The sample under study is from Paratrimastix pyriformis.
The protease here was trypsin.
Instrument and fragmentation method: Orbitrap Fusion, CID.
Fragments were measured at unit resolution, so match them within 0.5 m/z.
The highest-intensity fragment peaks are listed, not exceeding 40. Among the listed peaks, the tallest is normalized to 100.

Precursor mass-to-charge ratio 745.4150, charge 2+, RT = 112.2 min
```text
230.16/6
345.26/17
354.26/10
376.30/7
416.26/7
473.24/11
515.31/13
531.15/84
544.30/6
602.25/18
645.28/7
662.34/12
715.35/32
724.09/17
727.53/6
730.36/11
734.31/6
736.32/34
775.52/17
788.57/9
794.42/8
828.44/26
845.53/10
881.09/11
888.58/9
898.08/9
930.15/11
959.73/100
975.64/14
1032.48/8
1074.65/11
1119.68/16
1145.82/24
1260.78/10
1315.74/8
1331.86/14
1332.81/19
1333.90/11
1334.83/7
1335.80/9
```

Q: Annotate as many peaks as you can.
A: y5 515.31, y6 +F 662.34, y7 +I 775.52, y8 +I 888.58, y9 +A 959.73, y10 +D 1074.65, y11 +A 1145.82, b1 +[TMT6plex]-D 345.26, b2 +A 416.26, b3 +D 531.15, b4 +A 602.25, b5 +I 715.35, b6 +I 828.44, b7 +F 975.64, b8 +G 1032.48, b9 +S 1119.68, b11 +PV 1315.74, y3-NH3 354.26, y6-NH3 645.28, parent-H2O++ 736.32

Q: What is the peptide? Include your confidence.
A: [TMT6plex]-DADAIIFGSPVR - very high, 99%

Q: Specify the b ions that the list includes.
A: b1, b2, b3, b4, b5, b6, b7, b8, b9 and b11.